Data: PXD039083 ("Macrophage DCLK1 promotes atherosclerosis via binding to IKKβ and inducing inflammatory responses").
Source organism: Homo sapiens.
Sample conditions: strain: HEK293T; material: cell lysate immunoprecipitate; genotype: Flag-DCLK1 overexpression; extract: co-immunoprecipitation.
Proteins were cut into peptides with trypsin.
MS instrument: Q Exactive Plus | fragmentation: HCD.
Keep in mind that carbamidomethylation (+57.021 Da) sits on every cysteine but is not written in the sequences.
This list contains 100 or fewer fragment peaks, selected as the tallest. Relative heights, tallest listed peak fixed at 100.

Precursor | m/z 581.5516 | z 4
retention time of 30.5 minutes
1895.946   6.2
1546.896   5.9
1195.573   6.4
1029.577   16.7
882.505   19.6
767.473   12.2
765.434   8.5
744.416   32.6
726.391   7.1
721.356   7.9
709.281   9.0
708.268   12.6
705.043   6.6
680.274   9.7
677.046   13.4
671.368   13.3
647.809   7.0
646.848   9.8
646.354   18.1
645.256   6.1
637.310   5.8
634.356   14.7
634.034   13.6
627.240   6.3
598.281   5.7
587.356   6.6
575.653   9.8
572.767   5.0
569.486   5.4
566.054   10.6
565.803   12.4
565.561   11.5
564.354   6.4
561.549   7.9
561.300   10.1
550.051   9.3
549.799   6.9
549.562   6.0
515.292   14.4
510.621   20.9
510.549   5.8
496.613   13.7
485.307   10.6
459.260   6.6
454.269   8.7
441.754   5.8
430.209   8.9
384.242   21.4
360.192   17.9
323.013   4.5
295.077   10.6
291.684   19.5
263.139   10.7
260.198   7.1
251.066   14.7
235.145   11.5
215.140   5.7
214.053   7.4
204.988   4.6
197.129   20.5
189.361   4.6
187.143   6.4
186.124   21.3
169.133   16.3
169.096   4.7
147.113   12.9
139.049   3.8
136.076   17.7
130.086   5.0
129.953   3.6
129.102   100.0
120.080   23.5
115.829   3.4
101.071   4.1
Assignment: M(ox)M(ox)ENGIKPVYVFDGKPPQLK
ID confidence: near certain
Elemental formula: C105H167N25O30S2
Theoretical neutral mass: 2322.1752 Da
Precursor mass error: +0.9 ppm
Matched intensity: 53%
Bonds covered: 13 of 19
Measured neutral mass: 2322.177 Da
Order not shown by the fragments: N4-I6, P8-V9, G14-K15, P17-Q18
Assigned peaks: 129.102 is y1-H2O+; 744.416 is y13++; 120.080 is Imm-F; 384.242 is y7++; 882.505 is y8+; 291.684 is y5++; 646.354 is y11++; 360.192 is int. PVY; 136.076 is Imm-Y; 1029.577 is y9+; 515.292 is y9++; 496.613 is y13+++; 634.034 is y17+++; 677.046 is y18+++; 147.113 is y1+; 708.268 is b6+; 767.473 is y7+; 485.307 is y4+; 295.077 is b2+; 680.274 is a6+; 721.356 is b12++; 260.198 is y2+; 647.809 is b11++; 459.260 is int. PVYV; 441.754 is y8++; 598.281 is b10++; 130.086 is y1-NH3+; 101.071 is Imm-Q